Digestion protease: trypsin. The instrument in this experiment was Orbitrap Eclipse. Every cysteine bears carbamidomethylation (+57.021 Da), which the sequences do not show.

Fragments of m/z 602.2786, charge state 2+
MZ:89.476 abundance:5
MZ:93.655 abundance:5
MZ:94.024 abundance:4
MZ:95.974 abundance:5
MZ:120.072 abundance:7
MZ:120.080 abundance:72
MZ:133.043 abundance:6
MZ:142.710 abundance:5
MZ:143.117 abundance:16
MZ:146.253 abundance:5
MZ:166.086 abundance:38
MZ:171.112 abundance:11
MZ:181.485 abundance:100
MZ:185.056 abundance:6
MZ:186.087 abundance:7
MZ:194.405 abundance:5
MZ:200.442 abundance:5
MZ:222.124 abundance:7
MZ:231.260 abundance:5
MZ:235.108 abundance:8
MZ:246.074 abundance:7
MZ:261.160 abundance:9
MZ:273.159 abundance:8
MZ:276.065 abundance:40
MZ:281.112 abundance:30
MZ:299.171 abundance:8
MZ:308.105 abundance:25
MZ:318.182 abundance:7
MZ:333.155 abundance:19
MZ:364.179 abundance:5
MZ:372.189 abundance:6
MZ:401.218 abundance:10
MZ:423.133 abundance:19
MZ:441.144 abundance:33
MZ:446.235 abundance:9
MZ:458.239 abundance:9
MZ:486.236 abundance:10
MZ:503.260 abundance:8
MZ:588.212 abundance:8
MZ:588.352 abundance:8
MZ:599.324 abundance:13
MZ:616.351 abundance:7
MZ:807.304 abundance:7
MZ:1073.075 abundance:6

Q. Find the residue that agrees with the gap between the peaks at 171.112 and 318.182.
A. Taking the difference yields 147.070, in agreement with phenylalanine (F), residue mass 147.068.

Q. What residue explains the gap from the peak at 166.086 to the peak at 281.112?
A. Gap of 115.026 observed, consistent with residue mass 115.027 for aspartate (D).

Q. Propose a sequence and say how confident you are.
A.
1. GLFGQLFCDF - 99%

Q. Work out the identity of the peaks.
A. immonium F 120.080, immonium C(cam) 133.043, a2 143.117, y1 166.086, b2 171.112, GQ internal 186.087, LF internal 261.160, CD internal 276.065, y2 281.112, GQL internal 299.171, FC internal 308.105, b3 318.182, FGQ internal 333.155, y3-H2O 423.133, y3 441.144, b5-NH3 486.236, b5 503.260, y4 588.212, a6 588.352, b6-NH3 599.324, b6 616.351